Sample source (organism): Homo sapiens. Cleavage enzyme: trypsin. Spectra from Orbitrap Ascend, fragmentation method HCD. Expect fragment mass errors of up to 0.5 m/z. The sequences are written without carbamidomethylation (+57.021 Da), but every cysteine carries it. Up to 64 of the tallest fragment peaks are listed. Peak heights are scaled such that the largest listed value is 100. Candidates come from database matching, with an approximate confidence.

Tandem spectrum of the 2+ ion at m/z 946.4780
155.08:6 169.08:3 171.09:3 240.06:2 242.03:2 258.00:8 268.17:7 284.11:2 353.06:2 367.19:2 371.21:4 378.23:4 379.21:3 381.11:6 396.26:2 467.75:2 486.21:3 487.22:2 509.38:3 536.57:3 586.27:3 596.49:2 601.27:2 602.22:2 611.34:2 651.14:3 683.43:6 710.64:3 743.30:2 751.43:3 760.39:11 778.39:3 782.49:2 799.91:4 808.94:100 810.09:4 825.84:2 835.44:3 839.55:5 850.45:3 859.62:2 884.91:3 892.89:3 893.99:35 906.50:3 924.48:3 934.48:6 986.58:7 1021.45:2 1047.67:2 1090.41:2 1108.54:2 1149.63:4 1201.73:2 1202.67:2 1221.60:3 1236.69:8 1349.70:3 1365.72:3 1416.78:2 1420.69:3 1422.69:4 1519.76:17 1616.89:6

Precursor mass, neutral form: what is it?
Neutral mass: 1890.941 Da; formula: (m/z − 1.00728) × 2.

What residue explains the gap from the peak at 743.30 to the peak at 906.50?
The spacing comes out at 163.20. That corresponds to tyrosine (Y), residue mass 163.06.

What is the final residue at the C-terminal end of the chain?
Lysine (K).

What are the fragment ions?
y1 (155.08) | y2 (268.17) | y3 (396.26) | y4 (509.38) | y5 (596.49) | y6 (683.43) | y7 (782.49) | y8 (839.55) | y9 (986.58) | y10 (1149.63) | y11 (1236.69) | y12 (1365.72) | y13 (1422.69) | y14 (1519.76) | y14++ (760.39) | y15 (1616.89) | y15++ (808.94) | y16++ (859.62) | b8 (743.30) | b9 (906.50) | y3-H2O (378.23) | y17-H2O++ (893.99)

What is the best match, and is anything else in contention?
#1 SSTPPGESYFGVSSLQLK[Label:13C(6)15N(2)] [0.99]

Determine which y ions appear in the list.
y1, y2, y3, y4, y5, y6, y7, y8, y9, y10, y11, y12, y13, y14, y15 and y16.

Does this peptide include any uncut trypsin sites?
No missed cleavages.